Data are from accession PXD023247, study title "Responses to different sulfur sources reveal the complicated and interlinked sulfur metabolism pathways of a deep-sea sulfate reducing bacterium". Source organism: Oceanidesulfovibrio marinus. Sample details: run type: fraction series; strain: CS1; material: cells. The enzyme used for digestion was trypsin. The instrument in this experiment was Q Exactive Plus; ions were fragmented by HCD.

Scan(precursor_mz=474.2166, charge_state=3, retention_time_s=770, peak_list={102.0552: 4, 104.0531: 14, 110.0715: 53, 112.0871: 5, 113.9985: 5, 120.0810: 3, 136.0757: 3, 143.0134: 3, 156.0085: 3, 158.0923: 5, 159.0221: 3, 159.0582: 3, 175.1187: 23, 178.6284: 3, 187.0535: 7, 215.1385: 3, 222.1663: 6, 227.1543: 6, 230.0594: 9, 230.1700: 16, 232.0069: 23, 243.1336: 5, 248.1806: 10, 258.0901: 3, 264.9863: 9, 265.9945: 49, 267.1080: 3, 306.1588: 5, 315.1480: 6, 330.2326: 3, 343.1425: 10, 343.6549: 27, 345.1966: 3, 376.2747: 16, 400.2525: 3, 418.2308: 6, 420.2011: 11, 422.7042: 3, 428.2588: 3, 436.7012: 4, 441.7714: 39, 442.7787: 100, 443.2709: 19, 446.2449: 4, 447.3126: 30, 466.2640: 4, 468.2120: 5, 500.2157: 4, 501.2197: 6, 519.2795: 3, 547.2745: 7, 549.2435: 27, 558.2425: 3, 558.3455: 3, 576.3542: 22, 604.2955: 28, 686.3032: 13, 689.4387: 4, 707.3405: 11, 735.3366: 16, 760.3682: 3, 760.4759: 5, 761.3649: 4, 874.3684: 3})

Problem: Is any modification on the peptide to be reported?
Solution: Yes, it bears a TMT 6/10/11-plex tag on the N-terminus.

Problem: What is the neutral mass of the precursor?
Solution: Multiplying (m/z − 1.00728) by 3 gives a neutral mass of 1419.628 Da.

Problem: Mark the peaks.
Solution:
| m/z | ion |
|---|---|
| 175.1187 | y(1)+ +R |
| 306.1588 | y(2)+ +M |
| 420.2011 | y(3)+ +N |
| 549.2435 | y(4)+ +E |
| 686.3032 | y(5)+ +H |
| 343.6549 | y(5)++ |
| 874.3684 | y(7)+ +GM |
| 418.2308 | b(2)+ +[TMT6plex]-GM |
| 547.2745 | b(3)+ +E |
| 604.2955 | b(4)+ +G |
| 735.3366 | b(5)+ +M |
| 436.7012 | b(6)++ +H |
| 501.2197 | b(7)++ +E |
| 558.2425 | b(8)++ +N |
| 158.0923 | y(1)-NH3+ |
| 519.2795 | a(3)+ |
| 707.3405 | a(5)+ |
| 468.2120 | precursor-H2O+++ |
| 102.0552 | immonium E |
| 104.0531 | immonium M |
| 110.0715 | immonium H |
| 112.0871 | immonium R-NH3 |
| 230.1700 | whole tag |

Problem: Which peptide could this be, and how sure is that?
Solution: [TMT6plex]-GMEGMHENMR [firm, 99%]

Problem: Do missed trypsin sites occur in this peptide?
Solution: There are none.